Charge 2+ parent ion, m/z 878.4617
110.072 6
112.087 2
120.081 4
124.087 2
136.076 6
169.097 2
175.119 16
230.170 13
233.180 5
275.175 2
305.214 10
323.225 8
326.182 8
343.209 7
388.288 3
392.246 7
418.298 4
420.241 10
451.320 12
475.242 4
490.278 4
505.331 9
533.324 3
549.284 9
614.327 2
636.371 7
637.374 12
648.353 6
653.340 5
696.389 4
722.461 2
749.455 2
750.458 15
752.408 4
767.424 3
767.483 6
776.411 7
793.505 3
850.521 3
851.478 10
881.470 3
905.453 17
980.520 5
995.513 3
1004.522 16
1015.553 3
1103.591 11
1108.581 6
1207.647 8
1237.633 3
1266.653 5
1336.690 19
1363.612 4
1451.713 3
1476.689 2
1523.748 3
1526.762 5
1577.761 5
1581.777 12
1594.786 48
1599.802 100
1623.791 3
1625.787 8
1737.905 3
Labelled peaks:
* 112.087 = imm R-NH3
* 120.081 = imm F
* 136.076 = imm Y
* 175.119 = y1
* 305.214 = tag ion
* 326.182 = y3-NH3
* 343.209 = y3
* 392.246 = a1
* 420.241 = b1
* 490.278 = y4
* 549.284 = b2
* 648.353 = b3
* 653.340 = y5
* 752.408 = y6
* 776.411 = b4
* 851.478 = y7
* 905.453 = b5
* 980.520 = y8
* 1004.522 = b6
* 1103.591 = b7
* 1108.581 = y9
* 1207.647 = y10
* 1266.653 = b8
* 1336.690 = y11
Leading candidate: (+304.21)-DEVQEVVYFPAR - almost certain
Formula: C74[13C]7H123N17[15N]2O24
Precursor error: -4.3 ppm
Cleavages seen: 10 of 11
Protein: Secernin-2 (SCRN2, A0A9F2MVD3)
Location: 38-49
Species: Python bivittatus
Precursor neutral mass: 1754.909 Da

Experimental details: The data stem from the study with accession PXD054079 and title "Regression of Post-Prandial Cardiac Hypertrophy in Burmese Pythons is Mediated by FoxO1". Species sampled: Python bivittatus. The sample: material: heart ventricle tissue; mixed: pooled feeding timepoints (TMT multiplex). Digestion enzyme: trypsin. Data were collected on Q Exactive HF-X. Where isotope peaks gave a fragment's charge, it was converted to its singly charged m/z.